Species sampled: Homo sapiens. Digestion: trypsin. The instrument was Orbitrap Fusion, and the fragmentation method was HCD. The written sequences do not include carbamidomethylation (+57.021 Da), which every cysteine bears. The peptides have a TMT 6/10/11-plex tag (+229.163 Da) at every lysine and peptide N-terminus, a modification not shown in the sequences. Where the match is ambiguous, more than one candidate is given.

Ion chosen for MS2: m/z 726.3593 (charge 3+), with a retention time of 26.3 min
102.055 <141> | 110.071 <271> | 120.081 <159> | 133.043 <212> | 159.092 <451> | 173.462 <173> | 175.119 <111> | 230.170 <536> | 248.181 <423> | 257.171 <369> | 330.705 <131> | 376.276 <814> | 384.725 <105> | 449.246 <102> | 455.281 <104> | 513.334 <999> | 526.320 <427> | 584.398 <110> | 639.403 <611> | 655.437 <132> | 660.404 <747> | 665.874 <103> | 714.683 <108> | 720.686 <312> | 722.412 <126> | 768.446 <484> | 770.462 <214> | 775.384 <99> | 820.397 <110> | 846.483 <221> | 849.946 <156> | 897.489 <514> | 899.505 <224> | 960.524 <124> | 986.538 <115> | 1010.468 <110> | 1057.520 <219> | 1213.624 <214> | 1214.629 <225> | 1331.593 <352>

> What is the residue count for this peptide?
The peptide has 14 residues.

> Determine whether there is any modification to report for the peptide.
The answer is no.

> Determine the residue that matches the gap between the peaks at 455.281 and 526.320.
They sit 71.039 apart, and that matches alanine (A) (residue mass 71.037).

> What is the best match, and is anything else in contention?
GPAAIEECCNWFHK (99%)

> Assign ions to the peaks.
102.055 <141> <Imm-E> | 110.071 <271> <Imm-H> | 120.081 <159> <Imm-F> | 133.043 <212> <Imm-C(cam)> | 159.092 <451> <Imm-W> | 173.462 <173> <?> | 175.119 <111> <?> | 230.170 <536> <whole tag> | 248.181 <423> <?> | 257.171 <369> <y2^2> | 330.705 <131> <y3^2> | 376.276 <814> <y1> | 384.725 <105> <?> | 449.246 <102> <?> | 455.281 <104> <b3> | 513.334 <999> <y2> | 526.320 <427> <b4> | 584.398 <110> <?> | 639.403 <611> <b5> | 655.437 <132> <?> | 660.404 <747> <y3> | 665.874 <103> <?> | 714.683 <108> <?> | 720.686 <312> <p-NH3^3> | 722.412 <126> <?> | 768.446 <484> <b6> | 770.462 <214> <?> | 775.384 <99> <?> | 820.397 <110> <?> | 846.483 <221> <y4> | 849.946 <156> <?> | 897.489 <514> <b7> | 899.505 <224> <?> | 960.524 <124> <y5> | 986.538 <115> <?> | 1010.468 <110> <?> | 1057.520 <219> <b8> | 1213.624 <214> <?> | 1214.629 <225> <?> | 1331.593 <352> <b10>

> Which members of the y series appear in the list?
y1, y2, y3, y4 and y5.